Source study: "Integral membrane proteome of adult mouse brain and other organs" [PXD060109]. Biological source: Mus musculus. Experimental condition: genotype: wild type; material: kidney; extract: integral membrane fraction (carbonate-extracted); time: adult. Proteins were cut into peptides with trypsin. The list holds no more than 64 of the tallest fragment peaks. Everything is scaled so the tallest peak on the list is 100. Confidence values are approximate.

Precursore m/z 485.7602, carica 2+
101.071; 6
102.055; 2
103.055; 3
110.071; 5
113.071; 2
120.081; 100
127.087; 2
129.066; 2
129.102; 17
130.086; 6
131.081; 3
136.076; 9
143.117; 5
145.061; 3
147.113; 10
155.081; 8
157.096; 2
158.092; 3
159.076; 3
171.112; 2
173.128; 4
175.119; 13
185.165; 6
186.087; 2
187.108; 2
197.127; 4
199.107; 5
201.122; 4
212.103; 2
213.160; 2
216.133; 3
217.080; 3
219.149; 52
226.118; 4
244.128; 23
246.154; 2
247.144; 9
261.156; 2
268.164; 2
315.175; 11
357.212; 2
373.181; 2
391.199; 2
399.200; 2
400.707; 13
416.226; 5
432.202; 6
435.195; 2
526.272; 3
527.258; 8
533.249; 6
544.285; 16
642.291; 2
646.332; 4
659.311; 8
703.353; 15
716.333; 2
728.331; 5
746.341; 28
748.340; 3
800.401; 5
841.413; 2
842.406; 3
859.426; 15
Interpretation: AVPGLTPC[+57.0215]R
Est. probability: 90%
Modified residues: carbamidomethylation on C8
Formula: C41H71N13O12S
Monoisotopic mass: 969.5066 Da
Precursor error: -0.8 ppm
Share of listed intensity explained: 15%
Backbone bonds with an ion: 6 of 8
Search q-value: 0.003
Protein: Cytochrome b-c1 complex subunit 1, mitochondrial (Uqcrc1, Q9CZ13)
Position in protein: 261-269
Peptide ends: one end was not made by the enzyme
Labelled peaks:
a2	143.117
y1-NH3	158.092
b2	171.112
y1	175.119
b3	268.164
y7++	400.707
y3	432.202
y4	533.249
y5	646.332
y6	703.353
y7	800.401